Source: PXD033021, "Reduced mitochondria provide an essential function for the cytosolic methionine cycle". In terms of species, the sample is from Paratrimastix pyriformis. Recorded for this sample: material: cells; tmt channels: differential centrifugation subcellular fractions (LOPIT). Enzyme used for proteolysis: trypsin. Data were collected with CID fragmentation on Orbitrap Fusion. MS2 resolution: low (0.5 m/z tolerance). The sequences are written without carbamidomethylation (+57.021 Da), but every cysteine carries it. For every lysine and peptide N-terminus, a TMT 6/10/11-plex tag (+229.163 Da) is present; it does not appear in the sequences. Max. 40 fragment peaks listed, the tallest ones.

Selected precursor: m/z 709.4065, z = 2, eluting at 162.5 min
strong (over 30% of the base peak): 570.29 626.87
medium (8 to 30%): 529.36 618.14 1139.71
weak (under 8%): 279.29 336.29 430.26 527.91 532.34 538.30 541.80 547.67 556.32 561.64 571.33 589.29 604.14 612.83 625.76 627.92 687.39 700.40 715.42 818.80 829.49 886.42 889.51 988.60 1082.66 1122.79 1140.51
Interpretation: TVVWNGPVGIF
Est. probability: 0.99
Modifications: only the fixed ones
Chemical formula: C66[13C]4H105N14[15N]O16
Calculated monoisotopic mass: 1416.7968 Da
Matched intensity: 26%
Assignments: y3 = 336.29 | b2 = 430.26 | b3 = 529.36 | y5 = 532.34 | y6 = 589.29 | precursor-H2O++ = 700.40 | b4 = 715.42 | b5 = 829.49 | b6 = 886.42 | y8 = 889.51 | y9 = 988.60 | b8 = 1082.66 | b9 = 1139.71